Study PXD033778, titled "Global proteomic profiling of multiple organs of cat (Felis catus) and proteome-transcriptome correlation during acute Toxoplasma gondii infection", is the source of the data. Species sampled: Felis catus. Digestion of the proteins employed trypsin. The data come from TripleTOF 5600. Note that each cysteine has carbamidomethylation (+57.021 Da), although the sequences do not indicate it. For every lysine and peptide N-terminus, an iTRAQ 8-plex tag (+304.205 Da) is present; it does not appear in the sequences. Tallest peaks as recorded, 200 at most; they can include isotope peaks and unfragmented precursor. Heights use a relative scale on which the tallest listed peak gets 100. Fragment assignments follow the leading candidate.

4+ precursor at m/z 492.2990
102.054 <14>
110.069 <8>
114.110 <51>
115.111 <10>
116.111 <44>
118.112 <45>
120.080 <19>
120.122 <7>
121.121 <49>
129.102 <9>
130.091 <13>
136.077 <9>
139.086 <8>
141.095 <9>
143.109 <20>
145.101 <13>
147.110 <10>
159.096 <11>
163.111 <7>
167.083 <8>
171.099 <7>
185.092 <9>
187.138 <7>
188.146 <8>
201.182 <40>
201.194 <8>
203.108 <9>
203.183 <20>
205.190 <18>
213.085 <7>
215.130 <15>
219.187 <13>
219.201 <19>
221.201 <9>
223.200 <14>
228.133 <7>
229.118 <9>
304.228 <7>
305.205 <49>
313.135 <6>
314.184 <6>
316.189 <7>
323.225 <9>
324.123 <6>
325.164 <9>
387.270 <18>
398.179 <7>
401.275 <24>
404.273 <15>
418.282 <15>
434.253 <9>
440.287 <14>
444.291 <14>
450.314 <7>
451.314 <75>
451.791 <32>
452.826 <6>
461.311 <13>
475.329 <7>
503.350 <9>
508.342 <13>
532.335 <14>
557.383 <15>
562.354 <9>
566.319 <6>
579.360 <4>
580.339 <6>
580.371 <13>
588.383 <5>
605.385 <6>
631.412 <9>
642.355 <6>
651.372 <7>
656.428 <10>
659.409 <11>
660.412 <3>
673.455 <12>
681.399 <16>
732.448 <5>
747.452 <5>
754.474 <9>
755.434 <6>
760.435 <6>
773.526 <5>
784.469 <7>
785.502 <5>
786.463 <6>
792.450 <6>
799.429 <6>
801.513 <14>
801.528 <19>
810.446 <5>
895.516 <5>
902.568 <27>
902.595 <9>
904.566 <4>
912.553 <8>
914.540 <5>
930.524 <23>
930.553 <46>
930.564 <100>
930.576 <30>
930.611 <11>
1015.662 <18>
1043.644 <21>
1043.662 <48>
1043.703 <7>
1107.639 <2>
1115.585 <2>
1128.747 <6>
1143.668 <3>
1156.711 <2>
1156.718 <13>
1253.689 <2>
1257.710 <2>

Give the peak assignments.
102.05 E immonium, 114.11 tag reporter, 115.11 tag reporter, 116.11 tag reporter, 118.11 tag reporter, 120.12 tag reporter, 121.12 tag reporter, 451.31 y1, 461.31 b1, 562.35 y2-H2O, 580.37 y2, 656.43 b3-NH3, 673.46 b3, 681.40 y3, 773.53 a4, 792.45 y4-H2O, 801.53 b4, 810.45 y4, 902.57 a5, 912.55 b5-H2O, 930.56 b5, 1043.64 b6, 1156.72 b7

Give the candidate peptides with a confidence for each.
- RIVQELLETEK | high, 99%

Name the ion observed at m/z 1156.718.
For m/z 1156.718, the assignment is b7: the first 7 residues (RIVQELL), charge 1+.